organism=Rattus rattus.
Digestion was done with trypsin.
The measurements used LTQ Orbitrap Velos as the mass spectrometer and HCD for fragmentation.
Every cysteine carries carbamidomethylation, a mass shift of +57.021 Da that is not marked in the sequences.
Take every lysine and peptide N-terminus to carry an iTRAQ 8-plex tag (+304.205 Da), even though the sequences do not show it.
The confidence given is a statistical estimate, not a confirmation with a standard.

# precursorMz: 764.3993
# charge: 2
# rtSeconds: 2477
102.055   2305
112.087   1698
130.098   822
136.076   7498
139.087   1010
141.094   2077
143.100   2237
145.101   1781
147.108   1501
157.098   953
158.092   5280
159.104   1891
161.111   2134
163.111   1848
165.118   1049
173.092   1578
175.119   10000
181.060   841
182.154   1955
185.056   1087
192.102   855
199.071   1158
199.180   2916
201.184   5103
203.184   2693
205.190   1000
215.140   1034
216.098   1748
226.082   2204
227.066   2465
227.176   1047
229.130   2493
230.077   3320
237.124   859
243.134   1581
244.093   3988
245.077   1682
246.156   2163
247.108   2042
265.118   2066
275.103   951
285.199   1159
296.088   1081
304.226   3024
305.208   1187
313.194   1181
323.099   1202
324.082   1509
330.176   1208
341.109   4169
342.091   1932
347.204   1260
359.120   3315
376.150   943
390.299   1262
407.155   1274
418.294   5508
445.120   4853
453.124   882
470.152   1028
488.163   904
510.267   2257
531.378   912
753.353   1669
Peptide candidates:
  LIEDNEYTAR [medium, 80%]
  IIEDNEYTAR [very low, 15%]
The I/L forms fit the peaks equally well.
Measured neutral mass: 1526.784 Da
Fragment matches (best match): imm(E) 102.06, imm(R-NH3) 112.09, imm(Y) 136.08, y1-NH3 158.09, y1 175.12, y2-NH3 229.13, y2 246.16, tag ion 305.21, y3-NH3 330.18, int EDN-H2O 341.11, y3 347.20, int EDN 359.12, a1 390.30, int NEY 407.16, b1 418.29, int EDNE 488.16, y4 510.27, b2 531.38, y6 753.35